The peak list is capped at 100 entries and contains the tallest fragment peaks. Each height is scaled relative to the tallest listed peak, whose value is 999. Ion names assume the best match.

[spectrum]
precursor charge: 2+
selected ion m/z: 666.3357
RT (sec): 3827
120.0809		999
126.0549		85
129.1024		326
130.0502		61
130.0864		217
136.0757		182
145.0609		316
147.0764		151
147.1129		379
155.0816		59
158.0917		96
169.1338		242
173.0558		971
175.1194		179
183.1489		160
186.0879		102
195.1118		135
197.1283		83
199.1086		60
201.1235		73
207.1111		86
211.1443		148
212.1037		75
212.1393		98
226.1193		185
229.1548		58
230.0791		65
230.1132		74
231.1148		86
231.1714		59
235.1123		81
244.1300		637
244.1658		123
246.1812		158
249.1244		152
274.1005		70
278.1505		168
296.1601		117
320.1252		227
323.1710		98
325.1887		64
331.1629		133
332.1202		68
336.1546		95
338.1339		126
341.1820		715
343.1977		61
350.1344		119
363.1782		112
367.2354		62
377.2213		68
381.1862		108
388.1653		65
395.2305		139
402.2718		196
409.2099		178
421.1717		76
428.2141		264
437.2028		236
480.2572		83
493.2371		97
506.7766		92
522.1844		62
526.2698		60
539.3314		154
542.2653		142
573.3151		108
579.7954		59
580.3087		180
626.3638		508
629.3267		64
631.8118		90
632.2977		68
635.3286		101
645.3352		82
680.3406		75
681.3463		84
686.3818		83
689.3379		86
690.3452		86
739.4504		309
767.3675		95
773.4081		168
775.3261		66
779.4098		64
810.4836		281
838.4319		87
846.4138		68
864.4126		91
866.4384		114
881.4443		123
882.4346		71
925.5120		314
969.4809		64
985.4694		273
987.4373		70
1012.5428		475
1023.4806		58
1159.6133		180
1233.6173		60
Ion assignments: y1 +K 147.11, y2 +V 246.18, y4 +GV 402.27, y5 +H 539.33, y6 +S 626.36, y7 +I 739.45, y8 +A 810.48, y9 +D 925.51, y10 +S 1012.54, y10^2+ 506.78, y11 +F 1159.61, y11^2+ 580.31, b1 +(+43.01)-E 173.06, b2 +F 320.13, b4 +SD 522.18, y1-H2O 129.10, y1-NH3 130.09, y2-NH3 229.15, b7-H2O 775.33, a1 145.06, int FSD 350.13, int SHGV 381.19, int FSDA 421.17, imm(F) 120.08
Proposed sequence: (+43.01)-EFSDAISHGVVK, highly likely, 90%
Mods: carbamylation on the N-terminus | Elemental formula: C58H90N16O20 | Calculated mass: 1330.6517 Da | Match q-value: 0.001 | Observed mass: 1330.657 Da

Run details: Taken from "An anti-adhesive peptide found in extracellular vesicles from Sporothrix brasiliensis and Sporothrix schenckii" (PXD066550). Origin (species): Sporothrix sp. Cleavage enzyme: trypsin. The mass spectrometer used was Orbitrap Exploris 480, with HCD as the fragmentation method.